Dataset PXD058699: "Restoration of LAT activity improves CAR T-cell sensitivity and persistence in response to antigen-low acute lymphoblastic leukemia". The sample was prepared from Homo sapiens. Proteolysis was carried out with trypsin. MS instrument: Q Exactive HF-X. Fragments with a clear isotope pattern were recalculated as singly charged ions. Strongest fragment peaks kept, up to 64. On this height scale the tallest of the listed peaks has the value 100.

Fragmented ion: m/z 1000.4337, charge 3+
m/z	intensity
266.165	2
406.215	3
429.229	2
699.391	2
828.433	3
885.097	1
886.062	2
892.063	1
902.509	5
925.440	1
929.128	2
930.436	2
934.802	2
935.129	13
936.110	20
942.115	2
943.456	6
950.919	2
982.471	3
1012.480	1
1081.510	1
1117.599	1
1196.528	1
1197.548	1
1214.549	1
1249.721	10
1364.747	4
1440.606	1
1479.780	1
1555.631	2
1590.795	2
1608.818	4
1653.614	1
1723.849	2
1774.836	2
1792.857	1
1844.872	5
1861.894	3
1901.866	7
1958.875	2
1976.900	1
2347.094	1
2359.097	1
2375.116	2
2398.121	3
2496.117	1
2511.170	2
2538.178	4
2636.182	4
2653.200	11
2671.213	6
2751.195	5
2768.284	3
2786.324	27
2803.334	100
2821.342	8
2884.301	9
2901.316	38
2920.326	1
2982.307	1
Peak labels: 1214.549 = y12+, 1196.528 = y12-H2O+
Possible sequences:
- NGPT[Phospho]DHSNSTTWHRLHPTDGSSGQNSK via the M+1 peak, 0.25
- DC[Carbamidomethyl]ADGSDEEAC[Carbamidomethyl]PLLANVTAAST[Phospho]PTQLGR, 0.20
- DC[Carbamidomethyl]ADGSDEEAC[Carbamidomethyl]PLLANVTAAS[Phospho]TPTQLGR, 0.05
Measured neutral mass: 2998.279 Da (M+1 peak)